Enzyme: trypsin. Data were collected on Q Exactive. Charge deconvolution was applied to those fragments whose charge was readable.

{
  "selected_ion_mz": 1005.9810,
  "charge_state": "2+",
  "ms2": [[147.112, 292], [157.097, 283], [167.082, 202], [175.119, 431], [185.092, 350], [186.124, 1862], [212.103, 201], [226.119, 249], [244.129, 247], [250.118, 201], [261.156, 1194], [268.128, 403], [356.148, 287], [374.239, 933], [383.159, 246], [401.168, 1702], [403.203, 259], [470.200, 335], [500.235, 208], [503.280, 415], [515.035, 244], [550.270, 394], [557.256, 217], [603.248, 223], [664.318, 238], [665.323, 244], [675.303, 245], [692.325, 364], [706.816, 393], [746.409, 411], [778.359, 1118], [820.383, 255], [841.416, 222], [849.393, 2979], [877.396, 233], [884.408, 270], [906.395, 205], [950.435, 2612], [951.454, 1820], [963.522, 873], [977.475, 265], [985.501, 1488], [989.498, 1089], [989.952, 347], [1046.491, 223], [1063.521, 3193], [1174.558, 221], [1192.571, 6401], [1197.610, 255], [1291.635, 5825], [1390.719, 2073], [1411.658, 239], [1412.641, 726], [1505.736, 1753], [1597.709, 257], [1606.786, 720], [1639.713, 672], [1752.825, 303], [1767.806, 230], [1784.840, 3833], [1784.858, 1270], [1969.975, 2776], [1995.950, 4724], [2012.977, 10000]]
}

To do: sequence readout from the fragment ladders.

The precursor ion at m/z 1005.9810 carries charge 2+, so its neutral mass is 2009.947 Da.

y series, C-terminal end first, starting from the mass of water plus a proton (19.018):
y1 175.119: +156.101 = R
y3 403.203: +228.084 = a gap that fits M + P, or N + N (order open)
y4 550.270: +147.067 = F
y5 664.318: +114.048 = N
y6 778.359: +114.041 = N
y7 849.393: +71.034 = A
y8 950.435: +101.042 = T
y9 1063.521: +113.086 = L/I
y10 1192.571: +129.050 = E
y11 1291.635: +99.064 = V
y12 1390.719: +99.084 = V
y13 1505.736: +115.017 = D
y14 1606.786: +101.050 = T
From the final y ion to the full peptide (MH+): 404.17 = residues not identified by this step

That gives [404.17 Da]TDVVELTANNF[228.084 Da]R; these steps do not settle the rest. L = Leu or Ile.

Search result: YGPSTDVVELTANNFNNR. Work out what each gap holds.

Gap 404.17 -> YGPS (404.170)
Gap 228.084 -> NN (228.086)
Calculated mass 2009.944 Da; observed 2009.947 Da.

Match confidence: 0.99
Interpreted peaks: 175.119: y1+; 401.168: internal-PSTD; 403.203: y3+; 500.235: internal-PSTDV; 550.270: y4+; 603.248: b6-H2O+; 664.318: y5+; 778.359: y6+; 849.393: y7+; 950.435: y8+; 1046.491: y9-NH3+; 1063.521: y9+; 1174.558: y10-H2O+; 1192.571: y10+; 1291.635: y11+; 1390.719: y12+; 1505.736: y13+; 1606.786: y14+